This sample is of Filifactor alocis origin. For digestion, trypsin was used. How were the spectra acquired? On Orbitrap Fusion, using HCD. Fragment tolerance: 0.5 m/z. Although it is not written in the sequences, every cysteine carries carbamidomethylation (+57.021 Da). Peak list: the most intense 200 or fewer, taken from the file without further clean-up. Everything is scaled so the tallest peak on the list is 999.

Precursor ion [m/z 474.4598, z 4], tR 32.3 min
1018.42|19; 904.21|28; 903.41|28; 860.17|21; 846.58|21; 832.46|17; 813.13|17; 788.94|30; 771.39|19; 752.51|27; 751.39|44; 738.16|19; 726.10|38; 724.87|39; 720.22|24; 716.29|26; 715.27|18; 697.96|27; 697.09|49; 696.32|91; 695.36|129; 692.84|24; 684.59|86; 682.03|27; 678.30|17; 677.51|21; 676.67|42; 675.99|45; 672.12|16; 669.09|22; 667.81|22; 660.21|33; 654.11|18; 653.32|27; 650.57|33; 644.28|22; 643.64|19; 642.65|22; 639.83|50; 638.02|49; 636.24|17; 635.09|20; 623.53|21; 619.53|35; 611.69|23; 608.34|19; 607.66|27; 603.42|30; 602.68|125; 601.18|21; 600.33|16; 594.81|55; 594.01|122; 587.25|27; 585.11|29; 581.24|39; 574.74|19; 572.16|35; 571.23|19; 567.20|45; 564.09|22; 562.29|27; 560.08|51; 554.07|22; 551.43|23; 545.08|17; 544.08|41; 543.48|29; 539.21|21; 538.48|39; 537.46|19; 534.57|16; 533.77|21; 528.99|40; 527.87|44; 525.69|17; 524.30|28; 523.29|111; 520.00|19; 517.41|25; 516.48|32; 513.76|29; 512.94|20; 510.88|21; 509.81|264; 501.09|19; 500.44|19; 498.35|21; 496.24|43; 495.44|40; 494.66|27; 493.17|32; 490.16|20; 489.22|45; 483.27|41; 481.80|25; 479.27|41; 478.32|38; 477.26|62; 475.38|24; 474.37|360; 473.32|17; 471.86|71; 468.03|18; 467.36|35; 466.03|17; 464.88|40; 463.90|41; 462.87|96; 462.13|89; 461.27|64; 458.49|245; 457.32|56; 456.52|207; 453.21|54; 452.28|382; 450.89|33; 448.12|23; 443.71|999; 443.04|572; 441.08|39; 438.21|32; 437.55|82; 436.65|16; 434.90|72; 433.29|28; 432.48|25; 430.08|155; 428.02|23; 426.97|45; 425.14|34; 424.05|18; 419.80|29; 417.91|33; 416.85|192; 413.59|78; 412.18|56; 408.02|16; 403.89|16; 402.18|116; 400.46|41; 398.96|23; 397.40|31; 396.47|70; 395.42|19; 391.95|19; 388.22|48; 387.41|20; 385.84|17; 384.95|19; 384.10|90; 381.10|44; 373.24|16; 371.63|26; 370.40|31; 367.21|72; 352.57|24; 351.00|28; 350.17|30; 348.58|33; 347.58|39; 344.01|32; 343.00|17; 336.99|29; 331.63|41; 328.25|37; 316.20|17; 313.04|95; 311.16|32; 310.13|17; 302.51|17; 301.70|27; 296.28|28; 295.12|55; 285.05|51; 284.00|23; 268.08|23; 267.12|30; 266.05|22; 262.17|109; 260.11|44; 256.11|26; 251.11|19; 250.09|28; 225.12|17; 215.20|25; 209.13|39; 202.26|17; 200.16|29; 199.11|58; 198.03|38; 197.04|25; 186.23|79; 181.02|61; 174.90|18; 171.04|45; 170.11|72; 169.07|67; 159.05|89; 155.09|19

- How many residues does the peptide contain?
  A total of 16 residues.

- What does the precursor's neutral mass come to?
  M = (m/z − 1.00728) × 4 = 1893.810 Da.

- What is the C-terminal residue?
  K = lysine.

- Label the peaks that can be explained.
  m/z 159.05: imm(W)
m/z 262.17: y4^2
m/z 313.04: b3-H2O
m/z 402.18: a4 or y10^3
m/z 416.85: y7^2
m/z 430.08: b4
m/z 443.71: y8-NH3^2 or y8-H2O^2
m/z 452.28: y8^2
m/z 509.81: y9^2
m/z 523.29: y4
m/z 524.30: y4 13C
m/z 594.01: y10-H2O^2
m/z 602.68: y10^2
m/z 695.36: y6
m/z 903.41: y8

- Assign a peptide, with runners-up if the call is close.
  #1 ESNVNM[Oxidation]WDAHGDGYRK, secure, 99%

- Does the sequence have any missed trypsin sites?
  1 missed: after R15.